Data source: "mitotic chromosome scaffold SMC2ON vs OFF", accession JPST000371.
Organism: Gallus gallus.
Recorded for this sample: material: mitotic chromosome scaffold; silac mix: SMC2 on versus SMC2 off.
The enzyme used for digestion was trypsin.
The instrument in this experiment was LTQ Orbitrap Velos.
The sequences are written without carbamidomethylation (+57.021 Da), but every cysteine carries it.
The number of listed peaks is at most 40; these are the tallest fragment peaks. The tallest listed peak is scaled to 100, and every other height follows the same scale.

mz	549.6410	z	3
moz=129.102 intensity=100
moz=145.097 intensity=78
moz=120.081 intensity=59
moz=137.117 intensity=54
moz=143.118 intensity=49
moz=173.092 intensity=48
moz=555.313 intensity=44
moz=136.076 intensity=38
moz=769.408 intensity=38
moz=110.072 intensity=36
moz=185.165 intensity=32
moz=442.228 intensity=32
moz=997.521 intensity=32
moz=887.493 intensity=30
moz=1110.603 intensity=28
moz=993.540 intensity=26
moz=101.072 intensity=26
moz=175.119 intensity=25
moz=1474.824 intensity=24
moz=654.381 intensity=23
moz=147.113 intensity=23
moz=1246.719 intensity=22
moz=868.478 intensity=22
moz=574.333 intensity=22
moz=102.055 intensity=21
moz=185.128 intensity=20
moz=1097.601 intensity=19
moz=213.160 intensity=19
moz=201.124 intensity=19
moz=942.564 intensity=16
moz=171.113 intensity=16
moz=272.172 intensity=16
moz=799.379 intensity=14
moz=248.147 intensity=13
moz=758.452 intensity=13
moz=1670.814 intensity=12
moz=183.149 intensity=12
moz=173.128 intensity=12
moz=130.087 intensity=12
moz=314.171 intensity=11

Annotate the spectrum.
185.128  y1 +R(+10.01)
314.171  y2 +E
442.228  y3 +Q
555.313  y4 +I
654.381  y5 +V
769.408  y6 +D
868.478  y7 +V
997.521  y8 +E
1110.603  y9 +L
1246.719  y10 +K(+8.01)
1474.824  y12 +VE
173.092  b2 +TA
993.540  b9
145.097  a2
101.072  imm Q
102.055  imm E

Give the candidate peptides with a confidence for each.
1. TAVEK(+8.01)LEVDVIQER(+10.01): confident

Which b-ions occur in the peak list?
b2 and b9.

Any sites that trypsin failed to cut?
No.

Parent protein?
High mobility group protein 20A (HMG20A, Q5ZKF4), residues 263 to 276.